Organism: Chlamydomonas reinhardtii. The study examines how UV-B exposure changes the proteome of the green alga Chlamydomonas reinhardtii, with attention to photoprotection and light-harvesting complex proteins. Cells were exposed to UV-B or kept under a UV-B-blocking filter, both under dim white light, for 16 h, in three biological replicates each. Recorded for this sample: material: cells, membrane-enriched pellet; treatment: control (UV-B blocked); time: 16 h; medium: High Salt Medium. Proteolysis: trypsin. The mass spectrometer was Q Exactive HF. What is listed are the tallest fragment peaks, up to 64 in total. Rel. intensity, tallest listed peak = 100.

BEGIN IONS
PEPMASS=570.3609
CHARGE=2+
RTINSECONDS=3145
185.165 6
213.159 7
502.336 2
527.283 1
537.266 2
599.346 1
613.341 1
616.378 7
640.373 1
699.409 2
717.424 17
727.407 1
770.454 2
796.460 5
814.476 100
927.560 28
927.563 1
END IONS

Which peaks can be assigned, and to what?
185.165 -> a2, 213.159 -> b2, 502.336 -> y4, 527.283 -> PTNTL internal, 599.346 -> y5-NH3, 616.378 -> y5, 699.409 -> y6-H2O, 717.424 -> y6, 796.460 -> y7-H2O, 814.476 -> y7, 927.563 -> y8

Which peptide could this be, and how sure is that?
LVLPTNTLIR (prob. 0.99)

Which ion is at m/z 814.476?
Ion y7 is the peak at m/z 814.476: the last 7 residues (PTNTLIR), charge 1+.

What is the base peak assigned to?
The peak at m/z 814.476 is y7: the last 7 residues (PTNTLIR), charge 1+.

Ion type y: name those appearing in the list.
y4, y5, y6, y7 and y8.